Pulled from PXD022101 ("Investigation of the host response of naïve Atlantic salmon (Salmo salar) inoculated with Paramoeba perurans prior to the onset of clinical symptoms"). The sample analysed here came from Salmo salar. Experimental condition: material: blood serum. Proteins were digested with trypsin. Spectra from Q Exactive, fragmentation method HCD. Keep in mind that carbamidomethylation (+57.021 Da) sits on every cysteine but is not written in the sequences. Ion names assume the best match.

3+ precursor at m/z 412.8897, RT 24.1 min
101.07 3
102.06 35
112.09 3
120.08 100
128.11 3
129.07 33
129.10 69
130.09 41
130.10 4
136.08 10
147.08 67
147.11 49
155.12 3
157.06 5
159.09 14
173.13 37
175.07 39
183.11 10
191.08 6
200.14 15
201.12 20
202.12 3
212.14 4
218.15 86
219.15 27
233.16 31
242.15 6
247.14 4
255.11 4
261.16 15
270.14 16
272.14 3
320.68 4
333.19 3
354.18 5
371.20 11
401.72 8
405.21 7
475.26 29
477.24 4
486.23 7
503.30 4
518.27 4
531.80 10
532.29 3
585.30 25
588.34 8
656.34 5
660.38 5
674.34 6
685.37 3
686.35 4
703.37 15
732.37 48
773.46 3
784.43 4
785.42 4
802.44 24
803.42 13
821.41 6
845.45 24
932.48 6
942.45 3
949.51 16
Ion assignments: y1 (147.11) | y2 (218.15) | y5 (588.34) | y6 (703.37) | y7 (802.44) | y7^2 (401.72) | y8 (949.51) | y8^2 (475.26) | y9^2 (531.80) | b2 (175.07) | y1-H2O (129.10) | y1-NH3 (130.09) | y2-H2O (200.14) | y2-NH3 (201.12) | y6-H2O (685.37) | y6-NH3 (686.35) | y7-H2O (784.43) | y7-NH3 (785.42) | y8-NH3 (932.48) | b2-H2O (157.06) | b3-H2O (270.14) | a2 (147.08) | internal FV-CO (219.15) | internal LF-CO (233.16) | internal FV (247.14) | internal LF (261.16) | internal DR (272.14) | internal VDR (371.20) | internal DRVD (486.23) | internal FVDR (518.27) | immonium R-NH3 (112.09) | immonium F (120.08)
Likeliest peptide: SSLFVDRVDAK
Probability: 99%
Lower-ranked matches: nothing close
Species: Salmo salar
Precursor neutral mass: 1235.647 Da
Residues whose order the peaks leave open: R7-D9